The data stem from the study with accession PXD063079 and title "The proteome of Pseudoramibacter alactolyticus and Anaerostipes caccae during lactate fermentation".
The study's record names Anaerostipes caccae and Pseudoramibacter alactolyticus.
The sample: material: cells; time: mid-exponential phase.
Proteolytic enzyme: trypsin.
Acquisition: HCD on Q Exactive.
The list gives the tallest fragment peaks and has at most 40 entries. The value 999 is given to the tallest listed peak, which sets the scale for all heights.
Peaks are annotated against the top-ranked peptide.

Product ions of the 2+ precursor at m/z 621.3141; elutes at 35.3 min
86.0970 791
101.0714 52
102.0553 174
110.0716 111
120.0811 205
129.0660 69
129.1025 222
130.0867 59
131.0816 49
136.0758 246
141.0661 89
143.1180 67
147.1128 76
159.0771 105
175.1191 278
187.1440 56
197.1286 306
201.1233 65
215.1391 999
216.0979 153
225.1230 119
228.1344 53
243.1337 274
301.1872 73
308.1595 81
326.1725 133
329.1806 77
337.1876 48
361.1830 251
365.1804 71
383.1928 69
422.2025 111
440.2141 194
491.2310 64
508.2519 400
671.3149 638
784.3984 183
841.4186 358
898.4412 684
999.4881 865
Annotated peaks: 175.1191 is y1 +R, 361.1830 is y3 +GE, 508.2519 is y4 +F, 671.3149 is y5 +Y, 784.3984 is y6 +L, 841.4186 is y7 +G, 898.4412 is y8 +G, 999.4881 is y9 +T, 243.1337 is b2 +EL, 225.1230 is b2-18, 326.1725 is b3-18, 383.1928 is b4-18, 440.2141 is b5-18, 102.0553 is a1, 215.1391 is a2, 131.0816 is int. TG-28, 141.0661 is int. TG-18, 159.0771 is int. TG, 216.0979 is int. TGG, 228.1344 is int. GGL, 329.1806 is int. LTGG, 86.0970 is imm(L/I), 120.0811 is imm(F), 136.0758 is imm(Y)
Potential peptides:
1. ELTGGLYFGER (confident)
Calculated mass: 1240.6088 Da; Mass error: +3.9 ppm; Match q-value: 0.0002; From protein: 3-isopropylmalate dehydrogenase (leuB, B0MCE2); Neutral mass: 1240.614 Da; Order not shown by the fragments: E1-L2, G9-E10